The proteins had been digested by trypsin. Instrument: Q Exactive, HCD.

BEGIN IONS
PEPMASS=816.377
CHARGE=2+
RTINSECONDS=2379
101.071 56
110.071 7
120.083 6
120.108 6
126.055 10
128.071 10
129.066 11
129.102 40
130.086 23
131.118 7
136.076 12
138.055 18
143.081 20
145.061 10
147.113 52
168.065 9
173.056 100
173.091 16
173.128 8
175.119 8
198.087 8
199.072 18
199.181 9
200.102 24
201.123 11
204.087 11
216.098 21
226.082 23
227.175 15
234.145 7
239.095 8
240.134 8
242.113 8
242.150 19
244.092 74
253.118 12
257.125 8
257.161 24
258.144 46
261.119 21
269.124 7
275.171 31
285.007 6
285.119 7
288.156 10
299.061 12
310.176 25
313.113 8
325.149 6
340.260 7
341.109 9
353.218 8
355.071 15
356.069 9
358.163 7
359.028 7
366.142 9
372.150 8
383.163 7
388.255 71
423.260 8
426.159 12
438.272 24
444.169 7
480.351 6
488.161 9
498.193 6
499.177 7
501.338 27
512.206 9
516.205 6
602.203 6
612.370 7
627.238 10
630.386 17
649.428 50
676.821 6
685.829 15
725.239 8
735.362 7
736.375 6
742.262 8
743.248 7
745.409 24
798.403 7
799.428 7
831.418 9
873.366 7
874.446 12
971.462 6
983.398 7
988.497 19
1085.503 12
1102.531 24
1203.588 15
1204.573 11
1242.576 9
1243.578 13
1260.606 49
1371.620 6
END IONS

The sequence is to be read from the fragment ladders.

Neutral precursor mass: 1630.739 Da, from m/z 816.377 at charge 2+.

In the y series, reading runs from the C-terminus and begins at water plus a proton (19.018):
y1 147.113: +128.095 = K
y2 275.171: +128.058 = Q
y3 388.255: +113.084 = L/I
y4 501.338: +113.083 = L/I
y5 630.386: +129.048 = E
y6 745.409: +115.023 = D
y7 874.446: +129.037 = E
y8 988.497: +114.051 = N
y9 1102.531: +114.034 = N
y10 1203.588: +101.057 = T
y11 1260.606: +57.018 = G
The whole peptide (MH+) lies 371.14 above the last y ion, matching an unread stretch

Take a proton (1.007) as the start and read the b series from the N-terminus:
b2 173.056: +172.049 = a gap that fits D + G (order open)
b3 244.092: +71.036 = A
b4 372.150: +128.058 = Q

The steps fix (172.049 Da)AQGTNNEDELLQK, where a mass stands for residues that they leave open. Mass does not tell L from I, so L stands for either.

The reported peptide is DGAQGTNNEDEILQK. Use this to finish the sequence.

DG weighs 172.048, for the gap of 172.049.
Its calculated mass is 1630.743 Da, and the precursor gives 1630.739.

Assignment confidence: high, 99%
Peak assignments: 147.113: y1+; 275.171: y2+; 388.255: y3+; 501.338: y4+; 630.386: y5+; 745.409: y6+; 874.446: y7+; 988.497: y8+; 1102.531: y9+; 1203.588: y10+; 1260.606: y11+; 173.056: b2+; 244.092: b3+; 372.150: b4+; 129.102: y1-H2O+; 130.086: y1-NH3+; 257.161: y2-H2O+; 258.144: y2-NH3+; 612.370: y5-H2O+; 971.462: y8-NH3+; 1085.503: y9-NH3+; 1243.578: y11-NH3+; 685.829: y12-H2O++; 226.082: b3-H2O+; 512.206: b6-H2O+; 627.238: b7-NH3+; 145.061: a2+; 216.098: a3+; 129.066: internal-GA; 199.181: internal-IL-CO; 200.102: internal-AQ; 227.175: internal-IL; 242.150: internal-LQ; 257.125: internal-GAQ; 358.163: internal-DEI; 488.161: internal-NEDE; 101.071: Q immonium